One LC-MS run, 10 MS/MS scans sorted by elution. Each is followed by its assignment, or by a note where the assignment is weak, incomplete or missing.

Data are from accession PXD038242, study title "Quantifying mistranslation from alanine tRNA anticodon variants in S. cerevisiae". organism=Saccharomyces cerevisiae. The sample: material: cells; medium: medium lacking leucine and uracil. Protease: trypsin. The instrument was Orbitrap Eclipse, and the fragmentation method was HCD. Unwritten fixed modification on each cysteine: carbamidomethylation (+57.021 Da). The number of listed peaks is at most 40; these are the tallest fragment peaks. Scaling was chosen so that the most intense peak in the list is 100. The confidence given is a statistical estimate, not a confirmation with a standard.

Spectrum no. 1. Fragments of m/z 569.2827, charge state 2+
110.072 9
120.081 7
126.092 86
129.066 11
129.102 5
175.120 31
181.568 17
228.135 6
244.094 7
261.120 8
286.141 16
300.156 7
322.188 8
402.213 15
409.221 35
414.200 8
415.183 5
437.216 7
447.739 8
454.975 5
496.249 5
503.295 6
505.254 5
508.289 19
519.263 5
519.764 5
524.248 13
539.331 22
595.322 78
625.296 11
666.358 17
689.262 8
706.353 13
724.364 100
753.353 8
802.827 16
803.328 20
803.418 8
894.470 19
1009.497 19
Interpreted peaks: imm(F) = 120.08; imm(K(ac)-NH3) = 126.09; b2 = 129.07; y1 = 175.12; b3 = 244.09; DK[Acetyl] internal = 286.14; K[Acetyl]E internal = 300.16; y2 = 322.19; y3 = 409.22; b4 = 414.20; DK[Acetyl]E internal = 415.18; y7++ = 447.74; y8-H2O++ = 496.25; y8++ = 505.25; y4 = 508.29; y5 = 595.32; y6-H2O = 706.35; y6 = 724.36; y7 = 894.47; y8 = 1009.50
Candidate sequences:
1. GADK[Acetyl]ESVSFR - 99%
Matched intensity: 70% | Bonds covered: 8 of 9 | Neutral mass: 1136.551 Da | Cleavage: one end was not made by the enzyme | Residues whose order the peaks leave open: G1-A2

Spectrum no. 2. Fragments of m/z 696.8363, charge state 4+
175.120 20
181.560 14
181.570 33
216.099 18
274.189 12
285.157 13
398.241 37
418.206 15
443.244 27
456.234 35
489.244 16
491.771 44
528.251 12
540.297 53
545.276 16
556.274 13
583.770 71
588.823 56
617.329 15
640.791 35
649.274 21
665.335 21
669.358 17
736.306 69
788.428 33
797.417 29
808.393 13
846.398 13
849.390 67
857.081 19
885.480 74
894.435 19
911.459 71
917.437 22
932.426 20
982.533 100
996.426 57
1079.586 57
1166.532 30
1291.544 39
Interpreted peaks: y1 = 175.12; b2 = 216.10; y2 = 274.19; y7 = 846.40; y21+++ = 857.08; y8 = 917.44
Candidate sequences:
1. SQEQK[Acetyl]QK[Acetyl]HMEHAALHAEQDAEVR - 30%
Neutral mass: 2783.316 Da

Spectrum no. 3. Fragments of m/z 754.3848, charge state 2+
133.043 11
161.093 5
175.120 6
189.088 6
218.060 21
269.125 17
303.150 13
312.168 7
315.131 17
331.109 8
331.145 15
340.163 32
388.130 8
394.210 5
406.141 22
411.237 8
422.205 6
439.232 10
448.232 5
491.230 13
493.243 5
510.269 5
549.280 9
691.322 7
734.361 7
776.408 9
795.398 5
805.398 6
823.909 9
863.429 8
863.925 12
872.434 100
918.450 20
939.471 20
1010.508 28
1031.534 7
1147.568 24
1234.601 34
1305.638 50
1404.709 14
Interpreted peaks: imm(C(cam)) = 133.04; y1 = 175.12; y6-H2O++ = 422.21; y5 = 691.32; y7 = 918.45; y8 = 1031.53
Candidate sequences:
1. LSFEIGK[Acetyl]ADK[Acetyl]CR - 40%
Neutral mass: 1506.755 Da

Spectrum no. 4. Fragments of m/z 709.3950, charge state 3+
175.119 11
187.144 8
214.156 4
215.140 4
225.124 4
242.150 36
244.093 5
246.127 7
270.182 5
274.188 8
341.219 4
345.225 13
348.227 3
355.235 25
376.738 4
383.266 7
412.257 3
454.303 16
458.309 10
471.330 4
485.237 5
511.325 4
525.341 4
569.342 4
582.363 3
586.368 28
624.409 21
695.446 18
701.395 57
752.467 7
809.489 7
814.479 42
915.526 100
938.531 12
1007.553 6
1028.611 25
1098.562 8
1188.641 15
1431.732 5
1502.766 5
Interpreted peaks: y1 = 175.12; IT-CO internal = 187.14; a2 = 214.16; IT internal = 215.14; b2-NH3 = 225.12; b2 = 242.15; DQ internal = 244.09; VK[Acetyl] internal = 270.18; y2 = 274.19; VK[Acetyl]A internal = 341.22; y3 = 345.23; b6++ = 348.23; b3 = 355.24; b7++ = 376.74; K[Acetyl]IV internal = 383.27; QLAV internal = 412.26; b4 = 454.30; y4 = 458.31; y5-NH3 = 569.34; y5 = 586.37; b5 = 624.41; b6 = 695.45; y6 = 701.40; b7 = 752.47; b8 = 809.49; y7 = 814.48; y8 = 915.53; b9 = 938.53; y9 = 1028.61; b10 = 1098.56; y10 = 1188.64; y13 = 1431.73; y14 = 1502.77
Candidate sequences:
1. AK[Acetyl]IVK[Acetyl]AGGECITLDQLAVR - 75%
2. [Acetyl]-AKIVK[Acetyl]AGGECITLDQLAVR - 10%
Localization is not certain.
Neutral mass: 2125.163 Da

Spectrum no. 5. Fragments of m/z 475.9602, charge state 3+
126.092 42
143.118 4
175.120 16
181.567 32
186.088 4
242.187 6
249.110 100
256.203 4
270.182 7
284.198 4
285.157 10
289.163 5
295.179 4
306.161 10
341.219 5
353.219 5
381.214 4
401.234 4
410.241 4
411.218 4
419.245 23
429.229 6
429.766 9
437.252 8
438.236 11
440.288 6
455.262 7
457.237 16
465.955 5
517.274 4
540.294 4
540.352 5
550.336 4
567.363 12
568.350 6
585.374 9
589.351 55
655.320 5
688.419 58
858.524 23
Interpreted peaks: imm(K(ac)-NH3) = 126.09; imm(K(ac)) = 143.12; y1 = 175.12; b2 = 186.09; K[Acetyl]V-CO internal = 242.19; IK[Acetyl]-CO internal = 256.20; K[Acetyl]V internal = 270.18; IK[Acetyl] internal = 284.20; b3 = 285.16; y4++ = 295.18; y2 = 306.16; GIK[Acetyl] internal = 341.22; b4-NH3 = 381.21; y3-H2O = 401.23; y3 = 419.25; y6++ = 429.77; b5-H2O = 437.25; b5-NH3 = 438.24; K[Acetyl]VK[Acetyl] internal = 440.29; b5 = 455.26; a6 = 540.35; b6-H2O = 550.34; b6 = 568.35; y4 = 589.35; y5 = 688.42; y6 = 858.52
Candidate sequences:
1. QGVLGIK[Acetyl]VK[Acetyl]IMR - 90%
Matched intensity: 62% | Bonds covered: 9 of 11 | Neutral mass: 1424.859 Da | Residues whose order the peaks leave open: Q1-G2, L4-G5

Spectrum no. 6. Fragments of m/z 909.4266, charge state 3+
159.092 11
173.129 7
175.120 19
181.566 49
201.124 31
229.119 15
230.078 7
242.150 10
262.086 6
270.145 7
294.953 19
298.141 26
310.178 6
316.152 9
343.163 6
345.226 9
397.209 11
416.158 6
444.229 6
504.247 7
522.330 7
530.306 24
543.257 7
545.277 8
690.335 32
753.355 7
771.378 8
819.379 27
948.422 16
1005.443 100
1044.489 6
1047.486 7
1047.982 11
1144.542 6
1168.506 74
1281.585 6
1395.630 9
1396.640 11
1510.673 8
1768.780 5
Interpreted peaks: imm(W) = 159.09; y1 = 175.12; a2 = 201.12; b2 = 229.12; DN internal = 230.08; K[Acetyl]A internal = 242.15; TC internal = 262.09; b3-H2O = 298.14; b3 = 316.15; DNL internal = 343.16; y2 = 345.23; b4-H2O = 397.21; WDN internal = 416.16; CIK[Acetyl] internal = 444.23; y4 = 530.31; K[Acetyl]AWD internal = 543.26; TCIK[Acetyl] internal = 545.28; y5 = 690.34; b7-H2O = 771.38; y6 = 819.38; y7 = 948.42; y8 = 1005.44; y9 = 1168.51; y10 = 1281.59; y11 = 1395.63; y11 isotope = 1396.64; y12 = 1510.67
Candidate sequences:
1. DLSVTCIK[Acetyl]AWDNLYGEECGQK[Acetyl]R - 90%
Matched intensity: 78% | Bonds covered: 13 of 21 | Neutral mass: 2725.258 Da | Residues whose order the peaks leave open: D1-L2, V4-W10, G19-Q20

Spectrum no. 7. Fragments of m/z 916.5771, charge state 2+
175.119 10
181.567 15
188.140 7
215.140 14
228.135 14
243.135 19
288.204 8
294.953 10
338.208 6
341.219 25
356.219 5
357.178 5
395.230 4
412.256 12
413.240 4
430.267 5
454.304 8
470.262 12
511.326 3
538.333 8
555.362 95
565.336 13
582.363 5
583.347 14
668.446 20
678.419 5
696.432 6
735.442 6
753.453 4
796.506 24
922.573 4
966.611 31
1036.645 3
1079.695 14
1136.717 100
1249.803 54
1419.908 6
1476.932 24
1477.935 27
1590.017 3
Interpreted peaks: y1 = 175.12; a2 = 215.14; GK[Acetyl] internal = 228.14; b2 = 243.14; y2 = 288.20; b3-H2O = 338.21; IGK[Acetyl] internal = 341.22; b3 = 356.22; b4-H2O = 395.23; LK[Acetyl]Q internal = 412.26; b4 = 413.24; LIGK[Acetyl] internal = 454.30; y5-NH3 = 538.33; y5 = 555.36; b5-H2O = 565.34; b5 = 583.35; y6 = 668.45; b6-H2O = 678.42; b6 = 696.43; b7-H2O = 735.44; b7 = 753.45; y7 = 796.51; y8 = 966.61; b9 = 1036.65; y9 = 1079.70; y10 = 1136.72; y11 = 1249.80; y12 = 1419.91; y13 = 1476.93; y13 isotope = 1477.94; y14 = 1590.02
Candidate sequences:
1. ELIGK[Acetyl]LGLK[Acetyl]QIPGIIR - 90%
Matched intensity: 90% | Bonds covered: 12 of 15 | Neutral mass: 1831.140 Da | Residues whose order the peaks leave open: E1-L2, P12-I14

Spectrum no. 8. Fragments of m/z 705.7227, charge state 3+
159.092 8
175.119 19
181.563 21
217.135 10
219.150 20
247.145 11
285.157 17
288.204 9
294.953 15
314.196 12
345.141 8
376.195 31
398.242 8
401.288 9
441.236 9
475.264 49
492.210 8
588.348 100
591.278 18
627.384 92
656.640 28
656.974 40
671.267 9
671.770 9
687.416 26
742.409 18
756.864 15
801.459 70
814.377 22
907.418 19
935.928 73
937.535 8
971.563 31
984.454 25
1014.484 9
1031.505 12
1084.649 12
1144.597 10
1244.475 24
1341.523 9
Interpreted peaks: y1 = 175.12; a2 = 219.15; b2 = 247.15; K[Acetyl]N internal = 285.16; TNE internal = 345.14; y3 = 376.20; IK[Acetyl]N internal = 398.24; EPLT internal = 441.24; y4 = 475.26; FTNE internal = 492.21; y5 = 588.35; b5 = 591.28; y6 = 687.42; y7 = 801.46; y8 = 971.56; b9-NH3 = 1014.48; b9 = 1031.51; y9 = 1084.65; b10 = 1144.60
Candidate sequences:
1. VFTNEPLTEIK[Acetyl]NVIVSNR - 99%
Matched intensity: 50% | Bonds covered: 10 of 17 | Neutral mass: 2114.146 Da | Cleavage: one end was not made by the enzyme | Residues whose order the peaks leave open: V1-F2, T3-E5, P6-E9, S16-N17

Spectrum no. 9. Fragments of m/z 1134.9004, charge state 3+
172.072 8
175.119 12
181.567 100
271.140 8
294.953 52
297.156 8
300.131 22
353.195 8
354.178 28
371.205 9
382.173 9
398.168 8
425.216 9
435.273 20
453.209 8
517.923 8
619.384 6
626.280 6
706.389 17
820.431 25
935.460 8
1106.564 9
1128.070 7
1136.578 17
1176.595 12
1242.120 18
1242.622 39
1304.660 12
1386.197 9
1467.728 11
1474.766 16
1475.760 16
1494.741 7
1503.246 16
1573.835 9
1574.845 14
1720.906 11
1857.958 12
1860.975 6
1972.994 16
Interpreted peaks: y1 = 175.12; NGV internal = 271.14; b4 = 300.13; b5-NH3 = 382.17; PDNA internal = 398.17; y3 = 435.27; b6-NH3 = 453.21; PDNAID internal = 626.28; y6 = 706.39; y7 = 820.43; y8 = 935.46; y10 = 1176.60; y21++ = 1242.12; y21++ isotope = 1242.62; y11 = 1304.66; y12 = 1474.77; y12 isotope = 1475.76; y13 = 1573.84; y13 isotope = 1574.85; y14 = 1720.91; y15 = 1857.96; y16 = 1972.99
Candidate sequences:
1. GANGVAYSSLPDNAIDHFVK[Acetyl]QAK[Acetyl]DNGVDIFR - 40%
Neutral mass: 3401.679 Da

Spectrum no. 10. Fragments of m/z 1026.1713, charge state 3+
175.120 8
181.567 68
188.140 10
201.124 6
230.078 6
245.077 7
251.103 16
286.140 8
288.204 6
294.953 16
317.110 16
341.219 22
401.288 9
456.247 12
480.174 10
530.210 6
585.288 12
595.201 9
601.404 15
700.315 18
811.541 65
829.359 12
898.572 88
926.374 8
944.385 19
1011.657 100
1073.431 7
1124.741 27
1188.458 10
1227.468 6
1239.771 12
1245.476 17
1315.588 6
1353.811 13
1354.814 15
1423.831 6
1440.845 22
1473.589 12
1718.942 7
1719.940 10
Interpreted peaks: y1 = 175.12; LS internal = 201.12; ND internal = 230.08; DE internal = 245.08; YS internal = 251.10; K[Acetyl]D internal = 286.14; y2 = 288.20; SND internal = 317.11; b2 = 341.22; y3 = 401.29; b3 = 456.25; DYSN internal = 480.17; K[Acetyl]DED internal = 530.21; b4 = 585.29; y5 = 601.40; b5 = 700.32; y7 = 811.54; b6 = 829.36; y8 = 898.57; b7-H2O = 926.37; b7 = 944.39; y9 = 1011.66; b8 = 1073.43; y10 = 1124.74; b9 = 1188.46; b10-H2O = 1227.47; y11 = 1239.77; b10 = 1245.48; y12 = 1353.81; y12 isotope = 1354.81; y13 = 1440.85; b12 = 1473.59; y15 = 1718.94; y15 isotope = 1719.94
Candidate sequences:
1. K[Acetyl]K[Acetyl]DEDEDEDGIDYSNDILSPLSLLLR - 75%
2. [Acetyl]-KK[Acetyl]DEDEDEDGIDYSNDILSPLSLLLR - 10%
Localization is not certain.
Neutral mass: 3075.492 Da